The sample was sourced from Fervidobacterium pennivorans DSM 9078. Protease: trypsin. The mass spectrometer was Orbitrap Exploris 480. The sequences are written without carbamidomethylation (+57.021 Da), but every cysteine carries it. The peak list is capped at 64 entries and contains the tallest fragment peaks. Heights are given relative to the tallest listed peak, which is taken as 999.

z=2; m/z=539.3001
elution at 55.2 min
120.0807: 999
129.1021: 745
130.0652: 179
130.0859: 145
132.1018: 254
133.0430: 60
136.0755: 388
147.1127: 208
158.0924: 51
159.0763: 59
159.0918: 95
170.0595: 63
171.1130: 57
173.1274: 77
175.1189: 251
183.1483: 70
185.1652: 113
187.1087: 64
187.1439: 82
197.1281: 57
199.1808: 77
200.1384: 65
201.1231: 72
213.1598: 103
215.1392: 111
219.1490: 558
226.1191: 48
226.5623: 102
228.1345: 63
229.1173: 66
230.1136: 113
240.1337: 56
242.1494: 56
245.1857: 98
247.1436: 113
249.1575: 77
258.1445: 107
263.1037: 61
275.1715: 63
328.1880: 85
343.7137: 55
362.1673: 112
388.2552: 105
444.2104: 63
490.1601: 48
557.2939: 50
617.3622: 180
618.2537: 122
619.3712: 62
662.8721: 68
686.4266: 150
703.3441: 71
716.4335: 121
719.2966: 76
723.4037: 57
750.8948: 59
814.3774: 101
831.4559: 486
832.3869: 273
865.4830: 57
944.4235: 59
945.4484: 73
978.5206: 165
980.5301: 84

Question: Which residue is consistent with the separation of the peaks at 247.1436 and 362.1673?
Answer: Delta = 115.0237; match: aspartate (D) (residue mass 115.0269).

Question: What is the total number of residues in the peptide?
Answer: 9 residues.

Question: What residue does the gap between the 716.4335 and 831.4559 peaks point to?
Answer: The gap is 115.0224, which matches aspartate (D), residue mass 115.0269.

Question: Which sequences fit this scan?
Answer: VFDVTQLQK 99%

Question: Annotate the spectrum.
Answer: 120.0807 immonium F, 129.1021 y1-18, 130.0859 y1-17, 147.1127 y1, 219.1490 a2, 247.1436 b2, 258.1445 y2-17, 275.1715 y2, 362.1673 b3, 388.2552 y3, 444.2104 internal-DVTQ, 617.3622 y5, 716.4335 y6, 831.4559 y7, 978.5206 y8

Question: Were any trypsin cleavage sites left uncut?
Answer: No missed sites.

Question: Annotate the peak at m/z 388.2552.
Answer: m/z 388.2552 is due to y3, that is, the last 3 residues (LQK), charge 1+.

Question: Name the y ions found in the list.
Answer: y1, y2, y3, y5, y6, y7 and y8.